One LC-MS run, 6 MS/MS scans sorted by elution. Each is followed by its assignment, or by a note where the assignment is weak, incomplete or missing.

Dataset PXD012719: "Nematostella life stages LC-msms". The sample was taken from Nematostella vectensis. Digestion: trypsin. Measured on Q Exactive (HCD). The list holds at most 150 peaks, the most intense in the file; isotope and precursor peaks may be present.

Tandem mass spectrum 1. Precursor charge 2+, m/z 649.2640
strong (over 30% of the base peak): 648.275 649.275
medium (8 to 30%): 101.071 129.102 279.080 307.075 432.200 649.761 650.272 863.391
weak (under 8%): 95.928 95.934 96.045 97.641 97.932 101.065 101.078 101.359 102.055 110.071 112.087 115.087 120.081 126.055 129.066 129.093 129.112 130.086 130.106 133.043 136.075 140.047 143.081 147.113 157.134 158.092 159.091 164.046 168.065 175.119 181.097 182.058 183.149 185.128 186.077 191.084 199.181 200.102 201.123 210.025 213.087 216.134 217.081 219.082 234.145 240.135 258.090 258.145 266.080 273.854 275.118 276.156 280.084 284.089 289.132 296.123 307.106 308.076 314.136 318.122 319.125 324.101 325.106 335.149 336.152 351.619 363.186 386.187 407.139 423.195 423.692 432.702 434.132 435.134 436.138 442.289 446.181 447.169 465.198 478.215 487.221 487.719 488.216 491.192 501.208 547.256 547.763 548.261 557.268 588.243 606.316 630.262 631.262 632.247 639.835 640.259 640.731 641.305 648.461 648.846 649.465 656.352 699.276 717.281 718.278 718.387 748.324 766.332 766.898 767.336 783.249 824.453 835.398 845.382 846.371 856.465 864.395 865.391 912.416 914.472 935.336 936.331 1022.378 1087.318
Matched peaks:
ion	m/z
imm Q	101.071
imm E	102.055
y1-H2O	129.102
y1-NH3	130.086
y1-H2O isotope	130.106
imm C(cam)	133.043
imm Y	136.075
y1	147.113
int SE	217.081
int PC[Carbamidomethyl]	258.090
y2-H2O	258.145
y2	276.156
a2	279.080
a2 isotope	280.084
int C[Carbamidomethyl]K	289.132
b2	307.075
b2 isotope	308.076
y3	363.186
int PC[Carbamidomethyl]K	386.187
a3	407.139
y7-H2O++	423.195
y7++	432.200
y7++ isotope	432.702
b3	435.134
b3 isotope	436.138
y4	478.215
y8-H2O++	487.221
y8-NH3++	487.719
y8-NH3++ isotope	488.216
int C[Carbamidomethyl]KDS	491.192
int PC[Carbamidomethyl]KDS	588.243
y5	606.316
precursor-H2O++	640.259
y6-H2O	748.324
y6	766.332
y6 isotope	767.336
y7-H2O	845.382
y7-NH3	846.371
y7	863.391
y7 isotope	864.395
y7 2nd isotope	865.391
b7	935.336
b8	1022.378
Potential peptides:
  C[Pyro-carbamidomethyl]YQPC[Carbamidomethyl]KDSEK (prob. 0.75)

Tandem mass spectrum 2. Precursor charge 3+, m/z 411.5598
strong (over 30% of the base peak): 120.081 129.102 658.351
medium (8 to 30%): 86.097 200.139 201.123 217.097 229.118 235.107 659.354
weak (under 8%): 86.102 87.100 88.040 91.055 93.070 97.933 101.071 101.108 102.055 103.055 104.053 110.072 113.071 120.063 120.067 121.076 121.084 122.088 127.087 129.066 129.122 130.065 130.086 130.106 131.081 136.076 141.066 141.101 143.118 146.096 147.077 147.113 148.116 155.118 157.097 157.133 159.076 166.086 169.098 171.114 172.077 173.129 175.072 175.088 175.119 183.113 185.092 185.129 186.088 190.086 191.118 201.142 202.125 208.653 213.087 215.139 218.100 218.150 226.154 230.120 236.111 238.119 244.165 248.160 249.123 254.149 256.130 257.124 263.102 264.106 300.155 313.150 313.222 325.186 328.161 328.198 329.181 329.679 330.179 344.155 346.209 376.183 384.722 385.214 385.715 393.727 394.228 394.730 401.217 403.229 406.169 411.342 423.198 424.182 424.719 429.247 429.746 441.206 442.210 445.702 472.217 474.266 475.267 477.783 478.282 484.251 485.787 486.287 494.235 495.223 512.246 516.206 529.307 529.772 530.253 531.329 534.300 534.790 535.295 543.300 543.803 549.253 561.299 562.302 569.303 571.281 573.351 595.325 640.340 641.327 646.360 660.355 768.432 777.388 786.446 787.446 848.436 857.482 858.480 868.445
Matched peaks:
ion	m/z
imm L/I	86.097
imm L/I isotope	87.100
imm D	88.040
imm Q	101.071
imm K	101.108
imm F	120.081
imm F isotope	121.084
imm F 2nd isotope	122.088
int AG	129.066
y1-H2O	129.102
y1-NH3	130.086
int SA-CO	131.081
int SA-H2O	141.066
y1	147.113
y1 isotope	148.116
int PS-CO	157.097
int LA-CO	157.133
int SA	159.076
int PS	185.092
int LA	185.129
int GQ	186.088
y2-H2O	200.139
y2-NH3	201.123
y2-H2O isotope	201.142
y2-NH3 isotope	202.125
y2	218.150
int KP	226.154
int DL	229.118
int DL isotope	230.120
a2	235.107
a2 isotope	236.111
int PSA-H2O	238.119
int PSA	256.130
int AGQ	257.124
b2	263.102
b2 isotope	264.106
int DLA	300.155
int PSAG	313.150
int LAK	313.222
int AGQA	328.161
y3-H2O	328.198
y3-NH3	329.181
y7++	329.679
y7++ isotope	330.179
int SAGQ	344.155
y3	346.209
b3	376.183
y8-H2O++	384.722
y8-NH3++	385.214
y8-NH3++ isotope	385.715
y8++	393.727
y8++ isotope	394.228
y8++ 2nd isotope	394.730
y4	403.229
y9++	429.247
y9++ isotope	429.746
int PSAGQ	441.206
int PSAGQ isotope	442.210
y5	474.266
y5 isotope	475.267
y10++	485.787
y10++ isotope	486.287
int PSAGQA	512.246
y11-H2O++	534.300
y11-NH3++	534.790
y11-NH3++ isotope	535.295
y11++	543.300
y11++ isotope	543.803
y6	561.299
y6 isotope	562.302
y7-H2O	640.340
y7-NH3	641.327
y7	658.351
y7 isotope	659.354
y7 2nd isotope	660.355
y8-H2O	768.432
y8	786.446
y8 isotope	787.446
y9	857.482
y9 isotope	858.480
Potential peptides:
  FDLAKPSAGQAK (prob. 0.99)
Precursor error: +1.2 ppm

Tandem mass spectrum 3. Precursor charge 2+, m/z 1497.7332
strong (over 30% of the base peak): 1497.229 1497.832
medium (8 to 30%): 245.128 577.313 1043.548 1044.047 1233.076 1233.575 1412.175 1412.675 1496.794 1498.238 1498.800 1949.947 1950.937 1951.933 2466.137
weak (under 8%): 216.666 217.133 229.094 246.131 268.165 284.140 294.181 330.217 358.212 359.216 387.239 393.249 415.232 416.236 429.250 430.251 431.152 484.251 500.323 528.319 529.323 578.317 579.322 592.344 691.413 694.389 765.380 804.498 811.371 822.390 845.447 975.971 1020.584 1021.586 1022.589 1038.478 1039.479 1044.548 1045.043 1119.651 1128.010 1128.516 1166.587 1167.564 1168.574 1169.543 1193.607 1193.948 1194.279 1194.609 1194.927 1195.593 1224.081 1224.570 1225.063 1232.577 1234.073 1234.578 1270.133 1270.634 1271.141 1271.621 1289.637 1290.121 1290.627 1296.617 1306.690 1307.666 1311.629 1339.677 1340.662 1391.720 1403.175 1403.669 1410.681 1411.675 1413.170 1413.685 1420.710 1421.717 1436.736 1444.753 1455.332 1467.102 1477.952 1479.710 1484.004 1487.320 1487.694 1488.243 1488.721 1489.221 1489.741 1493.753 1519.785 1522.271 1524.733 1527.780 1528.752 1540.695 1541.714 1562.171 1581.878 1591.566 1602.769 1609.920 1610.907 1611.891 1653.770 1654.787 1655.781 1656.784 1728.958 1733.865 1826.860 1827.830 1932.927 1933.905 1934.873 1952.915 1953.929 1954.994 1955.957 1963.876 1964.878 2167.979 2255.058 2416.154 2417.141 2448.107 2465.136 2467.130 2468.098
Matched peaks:
ion	m/z
b3	268.165
y2	294.181
int PFI	358.212
int PFI isotope	359.216
a4	387.239
b4	415.232
b4 isotope	416.236
a5	500.323
b5	528.319
b5 isotope	529.323
y4	577.313
y4 isotope	578.317
y4 2nd isotope	579.322
y6	822.390
y8	1038.478
y8 isotope	1039.479
y19++	1128.010
y19++ isotope	1128.516
y9	1166.587
y21-H2O++	1224.081
y21-NH3++	1224.570
y21-NH3++ isotope	1225.063
y21++	1233.076
y21++ isotope	1233.575
y21++ 2nd isotope	1234.073
y21++ 3rd isotope	1234.578
y22++	1289.637
y24-NH3++	1403.175
y24-NH3++ isotope	1403.669
y24++	1411.675
y24++ isotope	1412.175
y24++ 2nd isotope	1412.675
y24++ 3rd isotope	1413.170
precursor-H2O++	1487.694
precursor-NH3++	1488.243
y13	1654.787
y13 isotope	1655.781
y13 2nd isotope	1656.784
b17	1826.860
b18	1954.994
y16	1963.876
y16 isotope	1964.878
y18	2167.979
b22	2416.154
b22 isotope	2417.141
y21-NH3	2448.107
y21	2465.136
y21 isotope	2466.137
y21 2nd isotope	2467.130
Potential peptides:
  AVPFIPISGFHGDN[Deamidated]MLEKSENMPWFK isolated at M+2 (prob. 0.65)

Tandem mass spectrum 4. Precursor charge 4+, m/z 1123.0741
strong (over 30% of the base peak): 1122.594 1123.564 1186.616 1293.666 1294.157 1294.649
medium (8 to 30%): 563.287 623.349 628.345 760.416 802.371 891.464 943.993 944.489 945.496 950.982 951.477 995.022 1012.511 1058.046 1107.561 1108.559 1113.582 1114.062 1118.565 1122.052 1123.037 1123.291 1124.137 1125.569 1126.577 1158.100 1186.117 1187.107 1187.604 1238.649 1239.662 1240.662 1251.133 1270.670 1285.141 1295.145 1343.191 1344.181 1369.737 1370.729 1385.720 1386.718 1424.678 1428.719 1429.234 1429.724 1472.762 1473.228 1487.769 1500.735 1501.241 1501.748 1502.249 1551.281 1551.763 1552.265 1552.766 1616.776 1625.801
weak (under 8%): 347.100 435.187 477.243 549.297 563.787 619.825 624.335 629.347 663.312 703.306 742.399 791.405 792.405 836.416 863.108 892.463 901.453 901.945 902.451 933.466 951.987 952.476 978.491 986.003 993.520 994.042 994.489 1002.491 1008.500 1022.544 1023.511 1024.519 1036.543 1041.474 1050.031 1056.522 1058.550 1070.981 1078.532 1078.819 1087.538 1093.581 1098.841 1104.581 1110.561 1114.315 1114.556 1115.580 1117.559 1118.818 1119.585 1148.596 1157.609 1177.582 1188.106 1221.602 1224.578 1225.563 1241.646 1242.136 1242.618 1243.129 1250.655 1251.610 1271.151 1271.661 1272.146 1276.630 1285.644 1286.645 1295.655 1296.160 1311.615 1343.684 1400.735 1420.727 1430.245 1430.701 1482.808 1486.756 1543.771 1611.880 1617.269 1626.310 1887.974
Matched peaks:
ion	m/z
b4	477.243
b10++	563.287
b10++ isotope	563.787
b11++	619.825
y5	623.349
y10-NH3++	628.345
b6-H2O	663.312
y6-H2O	742.399
y6	760.416
b8	891.464
b8 isotope	892.463
b17++	901.453
y15++	943.993
y15++ isotope	944.489
b18++	950.982
b18++ isotope	951.477
b9	978.491
b19-NH3++	986.003
y16++	993.520
b19++	994.489
y8	1022.544
b20-NH3++	1050.031
y17++	1058.046
y17++ isotope	1058.550
b21-NH3++	1078.532
b10-H2O	1107.561
b10-H2O isotope	1108.559
y18-NH3++	1113.582
b22-NH3++	1114.062
b22-NH3++ isotope	1114.556
b10	1125.569
b10 isotope	1126.577
y19-H2O++	1148.596
y19++	1157.609
b23-H2O++	1177.582
y20++	1186.117
y20++ isotope	1186.616
b11	1238.649
b11 isotope	1239.662
b11 2nd isotope	1240.662
y21-NH3++	1241.646
b24-NH3++	1242.618
b24-NH3++ isotope	1243.129
b24++	1251.133
y22-NH3++	1285.141
y22-NH3++ isotope	1285.644
y22++	1293.666
y22++ isotope	1294.157
y22++ 2nd isotope	1294.649
y22++ 3rd isotope	1295.145
y23++	1343.191
y23++ isotope	1343.684
y23++ 2nd isotope	1344.181
y11	1369.737
b12	1385.720
b12 isotope	1386.718
y25++	1428.719
y12	1482.808
b13	1486.756
b13 isotope	1487.769
y27++	1500.735
y27++ isotope	1501.241
y27++ 2nd isotope	1501.748
y27++ 3rd isotope	1502.249
b14	1543.771
y28++	1551.281
y13	1611.880
Potential peptides:
  LPEHFGPLSFIFTGSGNVSQGAQEVFQELPHLYVHPHELK isolated at M+3 (prob. 0.99)

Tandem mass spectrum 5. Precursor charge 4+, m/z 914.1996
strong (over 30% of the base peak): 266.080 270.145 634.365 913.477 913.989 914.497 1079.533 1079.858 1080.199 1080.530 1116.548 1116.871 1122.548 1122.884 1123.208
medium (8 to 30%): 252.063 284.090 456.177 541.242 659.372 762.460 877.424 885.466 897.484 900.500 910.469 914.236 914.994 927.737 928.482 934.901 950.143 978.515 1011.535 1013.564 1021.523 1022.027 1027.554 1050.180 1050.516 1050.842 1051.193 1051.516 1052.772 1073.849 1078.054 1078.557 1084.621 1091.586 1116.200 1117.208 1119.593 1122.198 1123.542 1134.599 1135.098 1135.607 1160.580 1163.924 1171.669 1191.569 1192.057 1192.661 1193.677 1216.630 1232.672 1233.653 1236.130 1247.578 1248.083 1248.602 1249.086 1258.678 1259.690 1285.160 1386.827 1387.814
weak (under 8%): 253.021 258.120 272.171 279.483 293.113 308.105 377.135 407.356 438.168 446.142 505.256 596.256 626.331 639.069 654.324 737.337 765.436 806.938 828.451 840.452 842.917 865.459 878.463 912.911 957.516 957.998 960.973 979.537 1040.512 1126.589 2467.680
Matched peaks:
ion	m/z
b3-H2O	270.145
y5	634.365
y6	762.460
y17++	1021.523
y17++ isotope	1022.027
y26+++	1050.180
y26+++ isotope	1050.516
y26+++ 2nd isotope	1050.842
y18++	1078.054
y18++ isotope	1078.557
y28+++	1122.198
y19++	1134.599
y19++ isotope	1135.098
y19++ 2nd isotope	1135.607
y10	1192.661
Potential peptides:
  SSIESGNMMFHYILENSVC[Carbamidomethyl]FLTLTDKPFSKR isolated at M+2 (prob. 0.85)

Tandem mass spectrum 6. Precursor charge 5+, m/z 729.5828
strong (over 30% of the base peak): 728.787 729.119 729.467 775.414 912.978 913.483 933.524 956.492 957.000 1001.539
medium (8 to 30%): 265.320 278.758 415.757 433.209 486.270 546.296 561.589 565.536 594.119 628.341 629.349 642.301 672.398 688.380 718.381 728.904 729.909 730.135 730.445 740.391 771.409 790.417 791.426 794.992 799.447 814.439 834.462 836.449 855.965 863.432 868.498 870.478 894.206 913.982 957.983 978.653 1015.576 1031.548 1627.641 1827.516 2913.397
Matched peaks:
ion	m/z
y13++	740.391
b8	868.498
y16++	912.978
y16++ isotope	913.483
y16++ 2nd isotope	913.982
y17++	956.492
y17++ isotope	957.000
y9	1001.539
b9	1015.576
Potential peptides:
  LLDKLVGEFLESQC[Carbamidomethyl]VSPTFIIDHPEIMSPLSK isolated at M+1 (prob. 0.60)